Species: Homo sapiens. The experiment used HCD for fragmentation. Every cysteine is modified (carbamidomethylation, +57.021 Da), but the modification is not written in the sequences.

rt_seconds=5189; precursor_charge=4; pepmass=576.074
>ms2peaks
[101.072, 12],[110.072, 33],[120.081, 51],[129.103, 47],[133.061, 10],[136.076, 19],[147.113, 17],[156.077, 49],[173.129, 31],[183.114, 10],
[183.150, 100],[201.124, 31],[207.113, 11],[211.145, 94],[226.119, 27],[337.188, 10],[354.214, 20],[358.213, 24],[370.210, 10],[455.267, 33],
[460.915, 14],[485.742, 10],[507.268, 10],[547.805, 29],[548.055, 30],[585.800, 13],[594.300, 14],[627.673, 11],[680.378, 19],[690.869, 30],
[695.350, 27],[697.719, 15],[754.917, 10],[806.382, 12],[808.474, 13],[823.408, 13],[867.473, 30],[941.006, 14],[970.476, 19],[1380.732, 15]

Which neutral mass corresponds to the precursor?
That works out to 2300.267 Da: (m/z − 1.00728) × 4.

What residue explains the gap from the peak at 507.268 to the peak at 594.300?
gap=87.032; residue=serine (S); residue mass=87.032

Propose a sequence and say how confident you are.
IPPLFPQKPLSLFQTSHTLH, 99%

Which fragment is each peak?
ion	m/z
Q immonium	101.072
H immonium	110.072
F immonium	120.081
y1	156.077
internal LS-CO	173.129
internal LS-H2O	183.114
a2	183.150
internal LS	201.124
b2	211.145
internal PQ	226.119
internal PQK	354.214
internal PLF	358.213
y3	370.210
internal PPLF	455.267
y12+++	460.915
y8++	485.742
y4	507.268
y19++++	547.805
y19++++ iso1	548.055
y10++	585.800
y5	594.300
y16+++	627.673
internal PPLFPQ	680.378
y12++	690.869
y6	695.350
y18+++	697.719
y13++	754.917
y7-NH3	806.382
y7	823.408
y15++	867.473
y16++	941.006
y8	970.476
y12	1380.732